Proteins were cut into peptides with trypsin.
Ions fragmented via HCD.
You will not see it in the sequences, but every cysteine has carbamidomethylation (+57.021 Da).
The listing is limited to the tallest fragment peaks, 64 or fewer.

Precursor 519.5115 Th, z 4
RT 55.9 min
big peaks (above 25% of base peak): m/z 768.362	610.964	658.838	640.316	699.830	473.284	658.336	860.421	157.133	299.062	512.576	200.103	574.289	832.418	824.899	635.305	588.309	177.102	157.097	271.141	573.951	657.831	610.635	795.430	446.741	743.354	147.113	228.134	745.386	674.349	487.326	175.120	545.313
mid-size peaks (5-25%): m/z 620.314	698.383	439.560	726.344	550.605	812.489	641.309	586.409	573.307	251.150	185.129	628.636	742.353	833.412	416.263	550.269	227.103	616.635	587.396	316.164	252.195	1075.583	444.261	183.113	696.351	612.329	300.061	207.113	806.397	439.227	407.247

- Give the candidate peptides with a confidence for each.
  - [Carbamyl]-LAQALHEMREQHDAQVR [near certain, 99%]

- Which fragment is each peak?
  [(175.12, "y1"), (473.28, "y4"), (588.31, "y5"), (635.31, "y10(2+)"), (699.83, "y11(2+)"), (768.36, "y12(2+)"), (512.58, "y12(3+)"), (824.90, "y13(2+)"), (550.27, "y13(3+)"), (860.42, "y14(2+)"), (573.95, "y14(3+)"), (616.64, "y15(3+)"), (640.32, "y16(3+)"), (157.10, "b1"), (228.13, "b2"), (271.14, "int(AQA)"), (550.61, "y13(3+)+i"), (574.29, "y14(3+)+i")]

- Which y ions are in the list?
  y1, y4, y5, y10, y11, y12, y13, y14, y15 and y16.

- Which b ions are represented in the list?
  b1 and b2.